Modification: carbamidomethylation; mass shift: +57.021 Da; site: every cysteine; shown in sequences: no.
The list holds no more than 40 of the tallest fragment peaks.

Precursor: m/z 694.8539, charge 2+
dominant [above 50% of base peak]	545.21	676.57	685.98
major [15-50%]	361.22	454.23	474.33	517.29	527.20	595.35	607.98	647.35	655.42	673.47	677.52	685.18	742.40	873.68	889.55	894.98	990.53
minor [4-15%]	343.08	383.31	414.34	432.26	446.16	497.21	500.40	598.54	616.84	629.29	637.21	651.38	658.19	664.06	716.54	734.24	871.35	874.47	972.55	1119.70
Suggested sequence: GVLETFSGTETNK[+6.0201]
Estimated probability: 0.99
Modified residues: a heavy SILAC label on K13
Elemental formula: C53[13C]6H95N15O23
Calculated monoisotopic mass: 1387.6927 Da
Matched intensity: 30%
Bond coverage: 7 of 12
Protein match: GTP:AMP phosphotransferase AK3, mitochondrial (Ak3, Q9WTP7)
Residues: 191-203
Precursor neutral mass: 1387.693 Da
Identified fragments:
497.21: y4
500.40: b5
616.84: y11²⁺
629.29: b6-H2O
647.35: b6
655.42: y6
685.98: parent-H2O²⁺
742.40: y7
889.55: y8
972.55: y9-H2O
990.53: y9
1119.70: y10

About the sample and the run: The sample was prepared from Mus musculus. The study asks which proteins are induced by TGFβ in the mouse pituitary cell line TtT/GF, which has folliculostellate and pericyte-like properties. SILAC was used: vehicle-treated cells in light medium were mixed with heavy-labelled cells treated with TGFβ or with the TGFβ receptor I inhibitor SB431542, in three experiments, with fractionated samples measured twice. Conditions of this sample: strain: TtT/GF; material: cultured cells; silac mix: vehicle (light) and TGFβ (heavy); fraction: fraction 4. For digestion, trypsin was used. Acquired on LTQ Orbitrap. Fragments were measured at unit resolution, so match them within 0.5 m/z.